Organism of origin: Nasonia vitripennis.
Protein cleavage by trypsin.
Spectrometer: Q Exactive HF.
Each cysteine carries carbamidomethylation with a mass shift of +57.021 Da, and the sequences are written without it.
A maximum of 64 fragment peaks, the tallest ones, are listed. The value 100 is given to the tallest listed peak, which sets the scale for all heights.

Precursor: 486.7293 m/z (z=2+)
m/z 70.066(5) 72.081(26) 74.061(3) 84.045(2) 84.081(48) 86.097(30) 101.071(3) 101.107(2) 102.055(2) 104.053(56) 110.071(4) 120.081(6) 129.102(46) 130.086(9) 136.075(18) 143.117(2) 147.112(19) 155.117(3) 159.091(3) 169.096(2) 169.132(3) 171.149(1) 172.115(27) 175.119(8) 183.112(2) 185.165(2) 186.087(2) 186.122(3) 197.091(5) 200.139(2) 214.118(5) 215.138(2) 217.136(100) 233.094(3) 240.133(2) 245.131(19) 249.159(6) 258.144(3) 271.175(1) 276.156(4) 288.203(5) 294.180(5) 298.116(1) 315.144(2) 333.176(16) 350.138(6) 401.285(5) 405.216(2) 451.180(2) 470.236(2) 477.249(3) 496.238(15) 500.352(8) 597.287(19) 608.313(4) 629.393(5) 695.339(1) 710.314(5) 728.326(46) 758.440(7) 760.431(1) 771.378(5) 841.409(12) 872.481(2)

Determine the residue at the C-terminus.
Lysine, symbol K.

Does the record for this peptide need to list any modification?
The answer is no.

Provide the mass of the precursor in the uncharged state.
The value is 971.444 Da, the product of (m/z − 1.00728) and 2.

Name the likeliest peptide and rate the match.
MLMTYGEK
Conf.: 0.99

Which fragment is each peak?
  74.061 imm. T
  84.045 imm. E-H2O
  84.081 imm. K-NH3
  86.097 imm. L/I
  101.107 imm. K
  102.055 imm. E
  104.053 imm. M
  129.102 y1-H2O
  130.086 y1-NH3
  136.075 imm. Y
  147.112 y1
  217.136 a2
  233.094 internal MT
  245.131 b2
  258.144 y2-H2O
  276.156 y2
  333.176 y3
  451.180 internal TYGE
  496.238 y4
  597.287 y5
  710.314 y6-H2O
  728.326 y6
  841.409 y7
Likely interfering peptide: VNEEVIIR, charge 2, m/z 486.28; its peaks: y1 175.119, b2 214.118, y2 288.203, y3 401.285, y4 500.352, y5 629.393, y6 758.440, y7 872.481